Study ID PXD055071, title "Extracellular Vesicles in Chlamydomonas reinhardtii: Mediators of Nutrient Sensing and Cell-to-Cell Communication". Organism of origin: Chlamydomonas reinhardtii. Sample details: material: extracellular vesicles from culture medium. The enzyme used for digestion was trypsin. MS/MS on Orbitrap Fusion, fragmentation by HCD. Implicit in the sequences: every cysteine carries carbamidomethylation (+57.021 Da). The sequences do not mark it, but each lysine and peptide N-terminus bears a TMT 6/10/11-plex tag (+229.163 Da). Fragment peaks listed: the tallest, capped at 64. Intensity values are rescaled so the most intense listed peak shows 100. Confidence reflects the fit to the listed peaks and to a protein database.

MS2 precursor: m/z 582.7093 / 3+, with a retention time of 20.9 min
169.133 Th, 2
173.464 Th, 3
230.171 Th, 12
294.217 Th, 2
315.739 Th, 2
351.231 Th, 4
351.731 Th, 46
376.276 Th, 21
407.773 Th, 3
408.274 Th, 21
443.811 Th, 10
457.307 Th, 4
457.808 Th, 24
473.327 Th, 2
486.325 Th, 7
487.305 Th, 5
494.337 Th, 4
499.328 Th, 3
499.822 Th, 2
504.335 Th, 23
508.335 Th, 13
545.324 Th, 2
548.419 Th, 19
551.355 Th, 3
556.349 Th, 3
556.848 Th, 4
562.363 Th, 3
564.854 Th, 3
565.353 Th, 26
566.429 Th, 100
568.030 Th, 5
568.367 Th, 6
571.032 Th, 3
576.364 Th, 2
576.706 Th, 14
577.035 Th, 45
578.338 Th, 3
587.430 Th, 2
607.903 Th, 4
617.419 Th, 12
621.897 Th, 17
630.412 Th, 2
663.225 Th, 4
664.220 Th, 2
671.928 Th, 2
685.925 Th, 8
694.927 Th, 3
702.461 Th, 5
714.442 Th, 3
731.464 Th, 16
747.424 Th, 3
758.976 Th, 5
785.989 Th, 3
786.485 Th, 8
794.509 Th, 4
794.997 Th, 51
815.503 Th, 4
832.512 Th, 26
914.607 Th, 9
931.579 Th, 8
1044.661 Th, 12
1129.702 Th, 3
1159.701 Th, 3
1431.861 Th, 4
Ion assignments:
y1 +K	376.276
y2 +Q	504.335
y3 +L	617.419
y4 +N	731.464
y5 +T	832.512
y6 +V	931.579
y7 +L	1044.661
b1 +K	587.430
b1(2+)	294.217
b2 +D	702.461
b2(2+)	351.731
b3(2+) +L	408.274
b4 +V	914.607
b4(2+)	457.808
b5(2+) +T	508.335
b6 +N	1129.702
b6(2+)	565.353
b7(2+) +L	621.897
b8(2+) +Q	685.925
y2-H2O	486.325
y2-NH3	487.305
y4-NH3	714.442
b5-H2O(2+)	499.328
b5-NH3(2+)	499.822
b6-H2O(2+)	556.349
precursor-H2O(3+)	576.706
precursor-NH3(3+)	577.035
intact tag	230.171
b6-H2O(2+) 13C	556.848
Proposed sequence: KDLVTNLQK, 99%
PTMs: only the fixed ones; Explained intensity: 58%; Backbone bonds with an ion: 8 of 8; Source protein: Small ribosomal subunit protein uS3c (rps3, Q08365); Residues: 113-121; Observed mass: 1745.106 Da; Specificity: one end was not made by the enzyme